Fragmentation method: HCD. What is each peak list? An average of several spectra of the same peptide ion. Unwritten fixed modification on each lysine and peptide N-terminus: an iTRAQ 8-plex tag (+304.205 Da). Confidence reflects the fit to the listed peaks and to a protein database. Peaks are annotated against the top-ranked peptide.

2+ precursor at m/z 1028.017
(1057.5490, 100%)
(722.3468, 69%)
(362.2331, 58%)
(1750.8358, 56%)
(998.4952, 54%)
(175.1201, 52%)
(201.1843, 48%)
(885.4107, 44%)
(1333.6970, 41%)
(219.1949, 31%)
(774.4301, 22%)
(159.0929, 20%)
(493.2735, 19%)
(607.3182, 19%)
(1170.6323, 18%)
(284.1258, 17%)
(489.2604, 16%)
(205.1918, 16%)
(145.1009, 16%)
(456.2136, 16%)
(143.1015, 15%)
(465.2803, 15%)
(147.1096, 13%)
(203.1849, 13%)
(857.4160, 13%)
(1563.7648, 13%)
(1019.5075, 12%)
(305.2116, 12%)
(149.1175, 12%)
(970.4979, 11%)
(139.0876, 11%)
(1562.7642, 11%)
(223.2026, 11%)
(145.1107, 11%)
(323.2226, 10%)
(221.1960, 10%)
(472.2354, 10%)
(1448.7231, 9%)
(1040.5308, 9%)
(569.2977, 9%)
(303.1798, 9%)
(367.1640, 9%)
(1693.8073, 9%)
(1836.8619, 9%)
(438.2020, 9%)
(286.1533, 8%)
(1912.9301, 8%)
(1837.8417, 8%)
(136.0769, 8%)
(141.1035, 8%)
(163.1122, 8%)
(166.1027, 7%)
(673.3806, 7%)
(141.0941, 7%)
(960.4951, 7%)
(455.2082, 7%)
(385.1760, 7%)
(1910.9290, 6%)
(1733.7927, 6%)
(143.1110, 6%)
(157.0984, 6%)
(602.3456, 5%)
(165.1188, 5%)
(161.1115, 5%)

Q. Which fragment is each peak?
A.
175.1201 y1
303.1798 y2
489.2604 y3
602.3456 y4
673.3806 y5
774.4301 y6
960.4951 y8
1057.5490 y9
1170.6323 y10
1333.6970 y11
1448.7231 y12
1562.7642 y13
1693.8073 y14
362.2331 b1
493.2735 b2
607.3182 b3
722.3468 b4
885.4107 b5
998.4952 b6
286.1533 y2-NH3
472.2354 y3-NH3
465.2803 a2
857.4160 a5
970.4979 a6
1019.5075 prec-NH3²⁺
284.1258 internal PGE
385.1760 internal PGET
456.2136 internal PGETA
569.2977 internal PGETAI
136.0769 immonium Y
159.0929 immonium W
305.2116 tag ion
1563.7648 y13+i

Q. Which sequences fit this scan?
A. GMNDYLPGETAIWQR
Match probability: 99%